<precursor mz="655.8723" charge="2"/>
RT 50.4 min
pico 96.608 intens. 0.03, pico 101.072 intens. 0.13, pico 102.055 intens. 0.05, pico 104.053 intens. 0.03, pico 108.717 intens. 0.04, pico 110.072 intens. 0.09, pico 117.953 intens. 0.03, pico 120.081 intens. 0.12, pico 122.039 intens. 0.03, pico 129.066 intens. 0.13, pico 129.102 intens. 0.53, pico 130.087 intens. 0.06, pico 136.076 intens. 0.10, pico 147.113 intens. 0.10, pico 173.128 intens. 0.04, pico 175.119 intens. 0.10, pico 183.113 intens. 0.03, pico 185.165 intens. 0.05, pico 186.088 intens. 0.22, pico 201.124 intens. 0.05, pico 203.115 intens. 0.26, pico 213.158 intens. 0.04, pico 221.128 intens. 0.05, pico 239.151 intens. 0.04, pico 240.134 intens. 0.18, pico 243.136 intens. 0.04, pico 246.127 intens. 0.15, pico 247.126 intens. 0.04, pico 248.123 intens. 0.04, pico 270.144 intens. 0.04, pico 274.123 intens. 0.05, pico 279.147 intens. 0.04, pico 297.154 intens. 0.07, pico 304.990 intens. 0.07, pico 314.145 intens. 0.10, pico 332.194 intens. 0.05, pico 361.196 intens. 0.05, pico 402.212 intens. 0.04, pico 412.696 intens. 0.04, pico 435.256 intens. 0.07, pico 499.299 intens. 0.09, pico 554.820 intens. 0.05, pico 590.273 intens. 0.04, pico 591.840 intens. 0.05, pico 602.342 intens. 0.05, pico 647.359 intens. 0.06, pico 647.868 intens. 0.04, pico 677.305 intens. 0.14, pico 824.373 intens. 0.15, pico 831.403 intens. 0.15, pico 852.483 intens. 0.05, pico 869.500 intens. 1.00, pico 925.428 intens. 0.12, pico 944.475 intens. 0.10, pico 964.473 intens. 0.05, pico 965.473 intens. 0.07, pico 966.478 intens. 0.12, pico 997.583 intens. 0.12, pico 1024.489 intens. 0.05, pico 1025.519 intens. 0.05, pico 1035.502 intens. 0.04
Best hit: GAGQKPGIQIWR
Certainty: firm
Runners-up: none
Mods: none
Chemical formula: C59H95N19O15
Monoisotopic mass: 1309.7255 Da
Precursor mass error: +3.5 ppm
Backbone bonds with an ion: 7 of 11
Order not fixed by the main ion series: G1-A2, P6-I8, Q9-I10
Peak labels: 869.500 is y7; 186.088 is b3; 129.066 is b2; 101.072 is a2; 997.583 is y8; 175.119 is y1; 314.145 is b4; 499.299 is y8^2+; 435.256 is y7^2+; 647.359 is p-NH3^2+; 591.840 is y10^2+; 361.196 is y2; 554.820 is y9-NH3^2+; 852.483 is y7-NH3; 602.342 is y4

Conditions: enzyme=trypsin. Instrument = Q Exactive HF-X; fragmentation = HCD.